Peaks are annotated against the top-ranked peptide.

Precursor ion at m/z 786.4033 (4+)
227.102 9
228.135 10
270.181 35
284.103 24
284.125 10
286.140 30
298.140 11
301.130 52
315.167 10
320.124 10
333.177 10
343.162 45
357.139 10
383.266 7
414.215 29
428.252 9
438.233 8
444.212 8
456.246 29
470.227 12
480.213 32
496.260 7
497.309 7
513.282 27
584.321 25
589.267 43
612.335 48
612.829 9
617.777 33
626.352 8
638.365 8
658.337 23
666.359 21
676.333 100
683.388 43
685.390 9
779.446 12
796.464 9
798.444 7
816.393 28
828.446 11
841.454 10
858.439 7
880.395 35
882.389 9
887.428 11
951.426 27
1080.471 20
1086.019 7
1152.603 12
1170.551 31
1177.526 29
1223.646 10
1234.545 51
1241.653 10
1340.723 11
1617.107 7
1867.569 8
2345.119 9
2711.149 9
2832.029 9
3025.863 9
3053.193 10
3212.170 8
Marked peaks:
333.177 y3 +EGK
480.213 y4 +M[Oxidation]
676.333 y6 +PV
880.395 y8 +GM[Oxidation]
951.426 y9 +A
1080.471 y10 +E
1177.526 y11 +P
589.267 y11^2
1234.545 y12 +G
617.777 y12^2
301.130 b2 +WN
414.215 b3 +L
513.282 b4 +V
584.321 b5 +A
683.388 b6 +V
1241.653 b12
1340.723 b13 +V
315.167 y3-18
612.335 y6-64
816.393 y8-64
887.428 y9-64
1170.551 y12-64
284.103 b2-17
496.260 b4-17
666.359 b6-17
779.446 b7-17
1152.603 b11-18
1223.646 b12-18
227.102 int(PE)
228.135 int(NL)
270.181 int(VAV)
284.125 int(GPE)
286.140 int(LGD)
298.140 int(PEA)
343.162 int(GLGD)
383.266 int(LVAV)
Best match: WNLVAVITDGTAVLGLGDIGPEAGM[Oxidation]PVM[Oxidation]EGK, almost certain
Modifications: oxidation on M25 and oxidation on M28
Molecular formula: C138H224N34O45S2
Monoisotopic mass: 3141.5726 Da
Precursor mass error: +3.6 ppm
Matched intensity: 77%
Protein: Malic protein NAD-binding protein (Cthe_0344, A3DCA3)
Position in protein: 61-91
Protein's organism: Acetivibrio thermocellus
Precursor neutral mass: 3141.584 Da
Order taken from the database: W1-N2, I7-A12, L14-I19, G24-M25, P26-V27, E29-K31

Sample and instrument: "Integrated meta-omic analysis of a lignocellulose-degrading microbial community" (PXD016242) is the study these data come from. Recorded for this sample: organism: SEM1b microbial consortium (Ruminiclostridium thermocellum, Coprothermobacter proteolyticus, Methanothermobacter thermautotrophicus and others); material: cells from culture; medium: spruce cellulose medium; time: 23 h. The protease used was trypsin. The peptide ions were fragmented by HCD; the mass spectrometer was Q Exactive.